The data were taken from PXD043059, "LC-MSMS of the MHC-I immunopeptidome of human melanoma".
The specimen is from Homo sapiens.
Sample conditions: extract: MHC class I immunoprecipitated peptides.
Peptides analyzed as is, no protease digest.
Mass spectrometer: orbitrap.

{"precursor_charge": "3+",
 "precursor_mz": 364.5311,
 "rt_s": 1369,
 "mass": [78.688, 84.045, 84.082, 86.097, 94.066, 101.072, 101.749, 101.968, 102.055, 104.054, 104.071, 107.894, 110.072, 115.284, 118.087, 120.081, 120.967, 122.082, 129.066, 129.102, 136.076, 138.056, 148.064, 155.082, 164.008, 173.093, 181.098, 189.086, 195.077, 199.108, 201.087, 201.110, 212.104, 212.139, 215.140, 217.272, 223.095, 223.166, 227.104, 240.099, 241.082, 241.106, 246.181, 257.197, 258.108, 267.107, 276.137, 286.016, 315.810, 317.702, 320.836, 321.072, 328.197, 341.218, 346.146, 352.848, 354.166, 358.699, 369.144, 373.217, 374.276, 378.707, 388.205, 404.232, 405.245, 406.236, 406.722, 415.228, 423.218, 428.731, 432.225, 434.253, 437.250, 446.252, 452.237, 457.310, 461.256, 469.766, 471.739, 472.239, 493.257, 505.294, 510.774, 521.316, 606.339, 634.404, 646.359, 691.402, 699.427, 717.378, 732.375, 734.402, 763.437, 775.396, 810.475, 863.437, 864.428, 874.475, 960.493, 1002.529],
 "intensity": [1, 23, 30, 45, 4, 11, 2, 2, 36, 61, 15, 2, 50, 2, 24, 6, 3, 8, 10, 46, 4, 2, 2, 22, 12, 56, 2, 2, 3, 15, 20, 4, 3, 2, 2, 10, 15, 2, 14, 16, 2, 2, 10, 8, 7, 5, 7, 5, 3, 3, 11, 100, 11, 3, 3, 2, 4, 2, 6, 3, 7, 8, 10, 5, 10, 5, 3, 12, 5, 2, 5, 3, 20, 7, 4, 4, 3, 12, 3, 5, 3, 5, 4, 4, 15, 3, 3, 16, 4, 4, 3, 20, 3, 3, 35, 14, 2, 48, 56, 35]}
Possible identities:
* AEQEIM[Oxidation]KKV, probability 0.99
Theoretical neutral mass: 1090.5692 Da
Mass error: +2.0 ppm
Intensity explained: 38%
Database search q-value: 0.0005
Taxon: Homo sapiens
Precursor neutral mass: 1090.571 Da
What each peak is: y1 118.09, y2 246.18, y3 374.28, y4 521.32, y5 634.40, y5++ 317.70, y6 763.44, y7++ 446.25, y8++ 510.77, b2 201.09, y4-CH4SO 457.31, y6-H2O++ 373.22, y7-NH3 874.48, y7-H2O++ 437.25, y8-H2O 1002.53, a2 173.09, int. M[Oxidation]KK 404.23, immonium E-H2O 84.05, immonium K-NH3 84.08, immonium L/I 86.10, immonium Q 101.07, immonium E 102.06, immonium M 104.05
Looks chimeric with: MPEQTAKRM [z=3] - y3 434.25, y4 505.29, y5 606.34, y6 734.40, y7 863.44, y8 960.49